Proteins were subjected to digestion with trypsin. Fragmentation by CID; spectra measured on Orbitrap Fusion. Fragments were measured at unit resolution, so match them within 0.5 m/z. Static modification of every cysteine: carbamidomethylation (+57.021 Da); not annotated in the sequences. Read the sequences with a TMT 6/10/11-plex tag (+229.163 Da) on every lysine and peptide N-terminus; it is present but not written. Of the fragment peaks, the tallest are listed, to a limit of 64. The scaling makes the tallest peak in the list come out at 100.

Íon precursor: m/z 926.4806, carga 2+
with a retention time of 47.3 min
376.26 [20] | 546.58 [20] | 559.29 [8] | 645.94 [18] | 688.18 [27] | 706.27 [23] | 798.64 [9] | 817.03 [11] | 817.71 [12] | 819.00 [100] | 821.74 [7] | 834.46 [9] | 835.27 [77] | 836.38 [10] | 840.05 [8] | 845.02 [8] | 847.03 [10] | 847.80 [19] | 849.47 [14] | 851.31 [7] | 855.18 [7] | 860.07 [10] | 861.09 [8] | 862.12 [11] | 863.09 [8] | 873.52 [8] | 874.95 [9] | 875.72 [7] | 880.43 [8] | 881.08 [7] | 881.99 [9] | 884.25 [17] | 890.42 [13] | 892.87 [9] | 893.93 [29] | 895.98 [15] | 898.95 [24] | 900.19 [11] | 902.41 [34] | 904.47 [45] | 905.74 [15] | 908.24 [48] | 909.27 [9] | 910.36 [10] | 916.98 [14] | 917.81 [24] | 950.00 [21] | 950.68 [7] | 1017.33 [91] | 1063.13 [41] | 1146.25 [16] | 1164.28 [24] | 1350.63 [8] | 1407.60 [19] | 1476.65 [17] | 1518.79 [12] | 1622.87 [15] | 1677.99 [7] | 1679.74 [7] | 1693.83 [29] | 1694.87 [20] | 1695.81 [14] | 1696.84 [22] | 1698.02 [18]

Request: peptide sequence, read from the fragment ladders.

Taking the precursor at m/z 926.4806 with its charge of 2+, we get a neutral mass of 1850.947 Da.

y-ion series, C-terminus onward, starting at 19.018 (water plus a proton):
y1 376.26: +357.24 = K(+229.16)
y? 706.27: +330.01 = residues left unassigned
y? 835.27: +129.00 = E
y? 1063.13: +227.86 = maybe D + L/I, or E + V, or M + P, or N + N; order not shown
y? 1164.28: +101.15 = T
y? 1350.63: +186.35 = maybe W, or A + D, or E + G, or S + V; order not shown
y? 1407.60: +56.97 = G
What is left from the last y ion to MH+: 444.35 = maybe N + T, or Q + S, after taking off the terminal +229.16; order not shown

Reading the b ions from the N-terminus, with a proton (1.007) as the start:
b? 559.29: +558.28 = residues left unassigned
b? 688.18: +128.89 = E
b? 902.41: +214.23 = maybe D + V, or L/I + T; order not shown
b? 1017.33: +114.92 = D
b? 1146.25: +128.92 = E
b? 1476.65: +330.40 = residues left unassigned
Taking water and the last b ion from MH+ leaves 357.29 = K(+229.16)

The complement of y 1350.63 lies 56.96 from b 559.29: G
The complement of y 1063.13 lies 112.58 from b 902.41: L/I

Together the steps give {444.35}GGETLDE{330.40}K, with each open stretch written as its mass. L stands for leucine or isoleucine, which have the same mass.

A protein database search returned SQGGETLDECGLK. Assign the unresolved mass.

Gap 444.35 -> [TMT6plex]-SQ (444.254)
Gap 330.40 -> C[Carbamidomethyl]GL (330.136)
The whole peptide comes to 1850.945 Da, against 1850.947 measured.

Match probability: 99%
What each peak is: 1017.33 is b8; 835.27 is y5; 1063.13 is y7; 902.41 is b7; 688.18 is b5; 1164.28 is y8; 706.27 is y4; 376.26 is y1; 1407.60 is y11; 884.25 is b7-H2O; 1476.65 is b12; 1146.25 is b9; 836.38 is y5 M+1; 1350.63 is y10; 559.29 is b4